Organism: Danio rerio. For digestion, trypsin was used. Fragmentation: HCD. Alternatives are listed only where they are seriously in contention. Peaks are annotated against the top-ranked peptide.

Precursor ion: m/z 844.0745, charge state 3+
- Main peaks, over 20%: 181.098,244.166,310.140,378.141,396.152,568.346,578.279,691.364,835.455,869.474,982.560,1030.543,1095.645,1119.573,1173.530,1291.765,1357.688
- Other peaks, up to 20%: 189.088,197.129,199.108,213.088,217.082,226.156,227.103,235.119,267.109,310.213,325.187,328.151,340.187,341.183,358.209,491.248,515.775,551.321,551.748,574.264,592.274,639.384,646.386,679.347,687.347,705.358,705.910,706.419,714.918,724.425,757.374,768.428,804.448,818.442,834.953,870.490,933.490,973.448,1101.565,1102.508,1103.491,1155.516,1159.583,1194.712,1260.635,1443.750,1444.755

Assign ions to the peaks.
189.088  b(2)
310.140  internal-PTE-H2O
328.151  internal-PTE
340.187  internal-PEI
341.183  internal-DKP
491.248  y(4)
515.775  y(9)^2
551.748  b(10)^2
578.279  y(5)
679.347  y(12)^2
691.364  y(6)
757.374  b(7)
804.448  y(7)
933.490  y(8)
973.448  b(9)
1030.543  y(9)
1155.516  b(11)-H2O
1159.583  y(10)
1173.530  b(11)
1260.635  y(11)
1357.688  y(12)

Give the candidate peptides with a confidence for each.
TSDKPDISEEAPTEPEILSSQEK
Assignment confidence: almost certain

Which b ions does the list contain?
b2, b7, b9, b10 and b11.

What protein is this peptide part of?
A kinase (PRKA) anchor protein 12b (akap12b, A0A0R4IC31), residues 406 to 428.